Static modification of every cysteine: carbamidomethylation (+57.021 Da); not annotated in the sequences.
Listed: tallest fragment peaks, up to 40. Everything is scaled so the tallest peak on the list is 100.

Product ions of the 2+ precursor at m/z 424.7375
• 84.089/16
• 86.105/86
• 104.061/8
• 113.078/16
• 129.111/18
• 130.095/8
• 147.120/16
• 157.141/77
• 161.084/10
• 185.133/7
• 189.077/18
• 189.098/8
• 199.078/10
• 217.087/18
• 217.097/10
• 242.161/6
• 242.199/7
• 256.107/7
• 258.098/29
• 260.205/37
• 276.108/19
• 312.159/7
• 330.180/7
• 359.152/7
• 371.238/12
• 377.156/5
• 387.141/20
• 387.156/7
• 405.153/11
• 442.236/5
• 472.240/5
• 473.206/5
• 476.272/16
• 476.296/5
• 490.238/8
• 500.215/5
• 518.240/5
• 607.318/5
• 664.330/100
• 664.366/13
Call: AIGMSELK (confidence 90%)
PTMs: none | Elemental formula: C36H65N9O12S | Monoisotopic mass: 847.4473 Da | Error: +15.4 ppm | Cleavages seen: 3 of 7 | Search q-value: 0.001 | Source protein: Elongation factor P (efp, P56004) | Protein's organism: Helicobacter pylori | Precursor neutral mass: 847.460 Da | Stretches of unproven order: A1-I2, S5-K8
Marked peaks:
• 84.089/16 [unknown]
• 86.105/86 [unknown]
• 104.061/8 [unknown]
• 113.078/16 [unknown]
• 129.111/18 [unknown]
• 130.095/8 [unknown]
• 147.120/16 [unknown]
• 157.141/77 [unknown]
• 161.084/10 [unknown]
• 185.133/7 [unknown]
• 189.077/18 [unknown]
• 189.098/8 [unknown]
• 199.078/10 [unknown]
• 217.087/18 [unknown]
• 217.097/10 [unknown]
• 242.161/6 [unknown]
• 242.199/7 [unknown]
• 256.107/7 [unknown]
• 258.098/29 [unknown]
• 260.205/37 [unknown]
• 276.108/19 [unknown]
• 312.159/7 [unknown]
• 330.180/7 [unknown]
• 359.152/7 [unknown]
• 371.238/12 [unknown]
• 377.156/5 [unknown]
• 387.141/20 [unknown]
• 387.156/7 [unknown]
• 405.153/11 [unknown]
• 442.236/5 [unknown]
• 472.240/5 [unknown]
• 473.206/5 [unknown]
• 476.272/16 [y4]
• 476.296/5 [unknown]
• 490.238/8 [unknown]
• 500.215/5 [unknown]
• 518.240/5 [unknown]
• 607.318/5 [y5]
• 664.330/100 [y6]
• 664.366/13 [unknown]

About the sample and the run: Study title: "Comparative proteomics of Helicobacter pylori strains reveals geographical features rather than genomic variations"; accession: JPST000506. Sample conditions: organism: Helicobacter pylori. The proteins were cleaved with trypsin.